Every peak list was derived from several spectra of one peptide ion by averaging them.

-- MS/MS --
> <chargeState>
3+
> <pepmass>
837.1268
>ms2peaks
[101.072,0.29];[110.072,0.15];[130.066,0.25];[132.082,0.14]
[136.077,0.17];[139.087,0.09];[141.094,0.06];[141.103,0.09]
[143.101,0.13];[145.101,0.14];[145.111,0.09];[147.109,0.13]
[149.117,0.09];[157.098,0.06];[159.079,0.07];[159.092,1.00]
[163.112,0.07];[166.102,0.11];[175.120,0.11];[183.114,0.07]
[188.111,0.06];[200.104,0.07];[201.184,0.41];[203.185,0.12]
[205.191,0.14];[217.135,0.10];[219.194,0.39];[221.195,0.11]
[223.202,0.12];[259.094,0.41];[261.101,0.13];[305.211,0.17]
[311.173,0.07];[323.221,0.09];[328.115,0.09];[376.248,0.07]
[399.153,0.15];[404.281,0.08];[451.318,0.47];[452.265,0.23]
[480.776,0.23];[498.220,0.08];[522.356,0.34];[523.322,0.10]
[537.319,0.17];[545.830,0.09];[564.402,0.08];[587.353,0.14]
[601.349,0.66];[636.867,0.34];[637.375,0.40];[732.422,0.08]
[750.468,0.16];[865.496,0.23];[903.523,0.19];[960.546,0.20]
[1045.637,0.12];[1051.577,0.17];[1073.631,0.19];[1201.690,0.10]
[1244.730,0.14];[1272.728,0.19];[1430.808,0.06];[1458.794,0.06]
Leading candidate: (itraq8)-RVEVDGIQAWWDLDAK(itraq8)
Chance of being right: 99%
Calculated mass: 2508.3586 Da
Intensity explained: 55%
Backbone bonds with an ion: 10 of 15
From protein: Isoleucine--tRNA ligase (ileS, P00956)
Position in protein: 499-514
Taxon: Escherichia coli
Fragment assignments: 451.318: y1 | 522.356: y2 | 750.468: y4 | 865.496: y5 | 1051.577: y6 | 903.523: b5 | 452.265: b5(2+) | 960.546: b6 | 480.776: b6(2+) | 1073.631: b7 | 537.319: b7(2+) | 1201.690: b8 | 601.349: b8(2+) | 1272.728: b9 | 636.867: b9(2+) | 1458.794: b10 | 1045.637: a7 | 1244.730: a9 | 1430.808: a10 | 200.104: QA internal | 101.072: immonium Q | 159.092: immonium W | 305.211: tag ion | 637.375: b9(2+) 13C

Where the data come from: This one is from Escherichia coli. The fragments were produced by HCD.